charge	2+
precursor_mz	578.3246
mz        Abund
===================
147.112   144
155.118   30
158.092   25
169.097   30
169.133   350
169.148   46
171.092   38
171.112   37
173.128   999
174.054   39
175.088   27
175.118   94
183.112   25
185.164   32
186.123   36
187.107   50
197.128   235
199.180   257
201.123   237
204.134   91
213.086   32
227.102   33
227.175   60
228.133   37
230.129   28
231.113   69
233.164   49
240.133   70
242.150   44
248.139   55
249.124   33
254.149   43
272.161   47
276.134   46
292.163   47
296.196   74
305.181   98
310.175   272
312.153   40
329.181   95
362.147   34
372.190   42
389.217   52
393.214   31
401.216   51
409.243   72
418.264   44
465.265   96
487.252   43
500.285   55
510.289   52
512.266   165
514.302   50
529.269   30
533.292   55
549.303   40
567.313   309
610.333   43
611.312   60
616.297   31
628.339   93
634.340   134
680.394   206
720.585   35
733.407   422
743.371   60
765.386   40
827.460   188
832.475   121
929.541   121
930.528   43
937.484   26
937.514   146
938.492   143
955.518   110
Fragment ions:
- 147.112: y1
- 310.175: y2
- 409.243: y3
- 510.289: y4
- 567.313: y5
- 680.394: y6
- 827.460: y7
- 955.518: y8
- 201.123: b2
- 329.181: b3
- 292.163: y2-H2O
- 549.303: y5-H2O
- 937.514: y8-H2O
- 938.492: y8-NH3
- 183.112: b2-H2O
- 312.153: b3-NH3
- 628.339: b6-H2O
- 173.128: a2
- 171.112: int(LG)
- 242.150: int(IQ)
- 248.139: int(QF-CO)
- 254.149: int(LGT-H2O)
- 272.161: int(LGT)
- 276.134: int(QF)
- 389.217: int(IQF)
Proposed peptide: SIQFLGTVYK
Match confidence: secure
Formula: C55H86N12O15 | Intensity explained: 48% | Backbone bonds with an ion: 8 of 9 | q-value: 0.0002 | From protein: Propionyl-CoA carboxylase alpha chain, mitochondrial (PCCA, P05165) | Location: 626-635 | Protein's organism: Homo sapiens | Observed mass: 1154.635 Da

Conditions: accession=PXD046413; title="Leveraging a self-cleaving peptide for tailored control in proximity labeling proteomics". Sample source (organism): Homo sapiens. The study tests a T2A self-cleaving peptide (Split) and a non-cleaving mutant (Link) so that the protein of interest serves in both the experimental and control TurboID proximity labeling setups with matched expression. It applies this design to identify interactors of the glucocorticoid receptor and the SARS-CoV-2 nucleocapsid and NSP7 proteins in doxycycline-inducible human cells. Conditions of this sample: material: cells; extract: streptavidin pull-down of biotinylated proteins. The peptides come from proteins digested with trypsin. The instrument in this experiment was Q Exactive HF. Peaks come from MaxQuant's processed lists, in which most multiply charged fragments are given as 1+.